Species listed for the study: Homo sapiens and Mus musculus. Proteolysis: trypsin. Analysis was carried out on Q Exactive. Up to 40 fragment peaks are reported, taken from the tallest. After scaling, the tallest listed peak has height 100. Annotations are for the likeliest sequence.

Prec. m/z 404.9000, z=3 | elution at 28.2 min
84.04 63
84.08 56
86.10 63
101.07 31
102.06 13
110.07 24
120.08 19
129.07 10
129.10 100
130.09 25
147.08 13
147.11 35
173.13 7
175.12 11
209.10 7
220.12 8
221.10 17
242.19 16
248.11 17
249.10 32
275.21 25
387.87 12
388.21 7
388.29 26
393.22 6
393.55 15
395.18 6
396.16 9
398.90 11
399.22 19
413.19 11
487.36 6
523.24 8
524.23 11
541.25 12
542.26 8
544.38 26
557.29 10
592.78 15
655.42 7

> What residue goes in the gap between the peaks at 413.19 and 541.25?
Subtraction gives 128.06, which matches the residue mass of glutamine (Q) (128.06).

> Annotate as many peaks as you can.
84.04 [immonium Q-NH3]; 84.08 [immonium K-NH3]; 86.10 [immonium L/I]; 101.07 [a1]; 110.07 [immonium H]; 120.08 [immonium F]; 129.10 [y1-H2O]; 130.09 [y1-NH3]; 147.11 [y1]; 242.19 [internal-IK]; 248.11 [b2-H2O]; 249.10 [b2-NH3]; 275.21 [y2]; 388.29 [y3]; 395.18 [b3-H2O]; 396.16 [b3-NH3]; 398.90 [parent-H2O³⁺]; 399.22 [parent-NH3³⁺]; 413.19 [b3]; 487.36 [y4]; 523.24 [b4-H2O]; 524.23 [b4-NH3]; 541.25 [b4]; 544.38 [y5]; 655.42 [y6-NH3]

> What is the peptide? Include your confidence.
QHFQQGVIKK (0.99)

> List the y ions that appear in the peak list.
y1, y2, y3, y4 and y5.

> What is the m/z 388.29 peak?
For m/z 388.29, the assignment is y3: the last 3 residues (IKK), charge 1+.

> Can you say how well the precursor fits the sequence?
Theory gives m/z 404.8998; the error is then +0.6 ppm.